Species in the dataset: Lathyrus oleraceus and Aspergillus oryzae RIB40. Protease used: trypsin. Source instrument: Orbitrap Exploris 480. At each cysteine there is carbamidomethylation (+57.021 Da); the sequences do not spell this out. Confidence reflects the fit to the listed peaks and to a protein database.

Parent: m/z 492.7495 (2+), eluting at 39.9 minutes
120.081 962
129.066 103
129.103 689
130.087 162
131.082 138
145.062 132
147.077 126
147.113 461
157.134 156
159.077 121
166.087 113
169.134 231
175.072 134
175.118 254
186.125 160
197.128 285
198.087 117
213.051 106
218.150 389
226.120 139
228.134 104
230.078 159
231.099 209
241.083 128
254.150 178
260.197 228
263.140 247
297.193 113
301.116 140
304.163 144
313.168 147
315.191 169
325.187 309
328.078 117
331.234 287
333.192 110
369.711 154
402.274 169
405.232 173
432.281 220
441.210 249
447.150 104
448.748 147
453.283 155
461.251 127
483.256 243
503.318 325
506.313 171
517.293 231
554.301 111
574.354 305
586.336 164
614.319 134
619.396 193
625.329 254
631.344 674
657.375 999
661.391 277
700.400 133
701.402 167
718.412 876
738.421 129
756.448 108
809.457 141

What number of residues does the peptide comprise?
A total of 9 residues.

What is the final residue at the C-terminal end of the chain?
K (lysine).

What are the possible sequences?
{"[Gln->pyro-Glu]-QEINDAIAK": 0.90}

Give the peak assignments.
147.113 y1; 218.150 y2; 331.234 y3; 402.274 y4; 517.293 y5; 631.344 y6; 241.083 b2; 129.103 y1-H2O; 130.087 y1-NH3; 614.319 y6-NH3
Probable co-eluting peptide: FGKPVGAVGSAATALK/3 at m/z 491.95, with 260.197 y2; 333.192 b3; 432.281 y4; 503.318 y5; 574.354 y6; 586.336 b6; 657.375 b7; 661.391 y7; 718.412 y8